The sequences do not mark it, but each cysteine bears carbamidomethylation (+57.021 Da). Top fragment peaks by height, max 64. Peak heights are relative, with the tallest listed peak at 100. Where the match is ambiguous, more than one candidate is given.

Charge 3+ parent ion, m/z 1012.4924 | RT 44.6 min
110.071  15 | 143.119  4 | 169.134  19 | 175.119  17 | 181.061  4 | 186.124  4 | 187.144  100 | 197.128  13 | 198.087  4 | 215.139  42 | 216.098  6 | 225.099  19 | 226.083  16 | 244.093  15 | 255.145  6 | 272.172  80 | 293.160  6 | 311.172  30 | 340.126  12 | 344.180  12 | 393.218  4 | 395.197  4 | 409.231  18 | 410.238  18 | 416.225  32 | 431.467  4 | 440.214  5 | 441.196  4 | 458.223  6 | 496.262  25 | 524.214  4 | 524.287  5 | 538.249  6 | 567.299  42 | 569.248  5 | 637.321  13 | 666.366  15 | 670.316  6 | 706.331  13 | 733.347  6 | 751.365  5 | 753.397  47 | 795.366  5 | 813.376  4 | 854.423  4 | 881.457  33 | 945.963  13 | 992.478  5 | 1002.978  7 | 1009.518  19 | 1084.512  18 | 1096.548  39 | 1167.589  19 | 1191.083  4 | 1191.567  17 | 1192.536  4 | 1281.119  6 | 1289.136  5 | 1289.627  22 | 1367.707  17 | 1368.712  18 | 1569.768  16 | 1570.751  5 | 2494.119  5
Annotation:
175.12: y1+
272.17: y2+
409.23: y3+
496.26: y4+
567.30: y5+
666.37: y6+
753.40: y7+
881.46: y8+
1009.52: y9+
1096.55: y10+
1167.59: y11+
1367.71: y13+
1569.77: y15+
945.96: y18++
1002.98: y19++
1084.51: y20++
1191.08: y22++
1289.14: y24++
215.14: b2+
344.18: b3+
458.22: b4+
733.35: b13++
255.15: y2-NH3+
992.48: y9-NH3+
197.13: b2-H2O+
440.21: b4-H2O+
441.20: b4-NH3+
538.25: b5-NH3+
637.32: b6-NH3+
751.37: b7-NH3+
187.14: a2+
198.09: int SQ-H2O
216.10: int SQ
225.10: int SH
226.08: int EN-H2O
244.09: int EN
311.17: int NPV
340.13: int HSD
410.24: int PVNV
524.21: int PSHSD
110.07: imm H
1289.63: y24++ 13C
1368.71: y13+ 13C
Candidates: {"TLENPVNVYNPSHSDSLASQQSVASHPR as its M+1 isotope": 0.90}
Chemical formula: C128H200N40O46 | Theoretical neutral mass: 3033.4540 Da | Measured neutral mass: 3034.455 Da (M+1 peak) | Order not fixed by the main ion series: T1-L2, P5-V6, N7-V8, P11-H13, S14-D15, S16-L17

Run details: The sample was sourced from Homo sapiens. Digestion: trypsin. Dissociation method: HCD.